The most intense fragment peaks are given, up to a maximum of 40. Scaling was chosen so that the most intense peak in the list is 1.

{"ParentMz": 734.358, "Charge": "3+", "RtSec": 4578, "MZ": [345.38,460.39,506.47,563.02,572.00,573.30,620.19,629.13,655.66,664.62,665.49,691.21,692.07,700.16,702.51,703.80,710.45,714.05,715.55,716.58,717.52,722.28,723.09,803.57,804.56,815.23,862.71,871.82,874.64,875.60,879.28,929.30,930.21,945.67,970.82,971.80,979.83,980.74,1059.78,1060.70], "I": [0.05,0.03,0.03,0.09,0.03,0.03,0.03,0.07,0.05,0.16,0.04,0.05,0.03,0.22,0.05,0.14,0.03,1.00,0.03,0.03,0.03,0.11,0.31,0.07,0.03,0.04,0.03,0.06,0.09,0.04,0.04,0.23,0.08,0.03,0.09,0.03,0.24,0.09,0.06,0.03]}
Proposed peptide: ED[Carbamidomethyl]KESNPATINAATELDTPK (prob. 10%); or EDKE[Carbamidomethyl]SNPATINAATELDTPK (prob. 10%); or E[Carbamidomethyl]DKESNPATINAATELDTPK (prob. 10%); or [Carbamidomethyl]-EDKESNPATINAATELDTPK (prob. 10%); or other (prob. 60%)
Assigned peaks, assuming the first:
y3: 345.38
y4: 460.39
b10-H2O²⁺: 563.02
b10²⁺: 572.00
b12²⁺: 664.62
b13²⁺: 700.16
y6: 702.51
y7: 803.57
y7 M+1: 804.56
b15²⁺: 815.23
y8: 874.64
y8 M+1: 875.60
b17²⁺: 929.30
y9: 945.67
b18-H2O²⁺: 970.82
b18²⁺: 979.83
y10: 1059.78
y10 M+1: 1060.70

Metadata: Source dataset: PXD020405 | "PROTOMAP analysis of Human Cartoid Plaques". The sample was prepared from Homo sapiens. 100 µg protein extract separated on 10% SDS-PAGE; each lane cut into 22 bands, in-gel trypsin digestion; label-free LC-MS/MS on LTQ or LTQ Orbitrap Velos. The sample: material: carotid atherosclerotic plaque tissue; clinical group: carotid atherosclerosis; method: SDS-PAGE in-gel tryptic digest, label-free LC-MS/MS; fraction: gel band 1. The proteins underwent trypsin digestion. Ion dissociation was performed by CID. Fragment tolerance: 0.5 m/z.